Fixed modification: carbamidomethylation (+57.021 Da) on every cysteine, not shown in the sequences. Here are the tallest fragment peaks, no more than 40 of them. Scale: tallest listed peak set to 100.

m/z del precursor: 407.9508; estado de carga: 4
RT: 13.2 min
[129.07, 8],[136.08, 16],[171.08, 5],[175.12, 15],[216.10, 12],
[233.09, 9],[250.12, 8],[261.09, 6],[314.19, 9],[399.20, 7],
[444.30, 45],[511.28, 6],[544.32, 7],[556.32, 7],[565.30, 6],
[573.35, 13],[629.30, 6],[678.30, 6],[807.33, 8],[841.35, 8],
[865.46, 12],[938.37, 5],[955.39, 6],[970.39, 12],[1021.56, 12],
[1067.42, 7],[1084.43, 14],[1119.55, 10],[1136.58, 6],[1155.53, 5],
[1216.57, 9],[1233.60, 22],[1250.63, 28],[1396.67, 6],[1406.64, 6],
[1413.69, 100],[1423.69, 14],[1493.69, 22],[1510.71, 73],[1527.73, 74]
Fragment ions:
| m/z | ion |
|---|---|
| 175.12 | y(1) +R |
| 444.30 | y(3) +IR |
| 573.35 | y(4) +E |
| 865.46 | y(6) +YE |
| 1021.56 | y(7) +R |
| 511.28 | y(7)++ |
| 1136.58 | y(8) +D |
| 1250.63 | y(9) +N |
| 1413.69 | y(10) +Y |
| 1527.73 | y(11) +N |
| 216.10 | b(2) +TN |
| 556.32 | y(4)-NH3 |
| 1119.55 | y(8)-NH3 |
| 1233.60 | y(9)-NH3 |
| 1396.67 | y(10)-NH3 |
| 1510.71 | y(11)-NH3 |
| 136.08 | immonium Y |
Top candidate: TNYNDRYEEIRR (confident)
Modifications: none
Calculated mass: 1627.7703 Da
Observed mass: 1627.774 Da

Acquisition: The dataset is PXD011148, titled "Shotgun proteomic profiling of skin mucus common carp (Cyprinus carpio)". The sample analysed here came from Cyprinus carpio. The study examines how common carp skin mucus proteins change after exposure to the ciliate parasite Ichthyophthirius multifiliis. Fish were exposed by cohabitation with naturally infected gourami, and their skin mucus was sampled at 1 and 9 days post-exposure, alongside non-exposed controls (3 fish per group). The proteins were cleaved with trypsin. The data come from TripleTOF 5600.